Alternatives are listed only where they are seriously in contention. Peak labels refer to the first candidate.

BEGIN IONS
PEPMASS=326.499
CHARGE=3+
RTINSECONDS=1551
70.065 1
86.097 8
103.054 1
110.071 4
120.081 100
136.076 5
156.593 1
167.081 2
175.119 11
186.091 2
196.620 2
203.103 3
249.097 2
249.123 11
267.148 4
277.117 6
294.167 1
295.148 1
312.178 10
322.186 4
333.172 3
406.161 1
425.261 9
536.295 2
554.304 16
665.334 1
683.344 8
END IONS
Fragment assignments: {"120.081": "imm(F)", "175.119": "y1", "312.178": "y2", "86.097": "imm(L/I)", "683.344": "y5", "267.148": "a2", "110.071": "imm(H)", "333.172": "y5-18^2+", "156.593": "y2^2+", "295.148": "b2", "665.334": "y5-18", "294.167": "y2-18"}
Shortlist:
1. FFLEEHR, about even
2. FFELEHR, less likely

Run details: The sample originates from Sordaria macrospora. Recorded for this sample: strain: R19027 (wild type); genotype: wild type; genome: PRJNA391581; material: mycelium; time: 7 days; medium: BMM liquid medium; method: trypsin digestion, pH 8. The sample was digested using trypsin.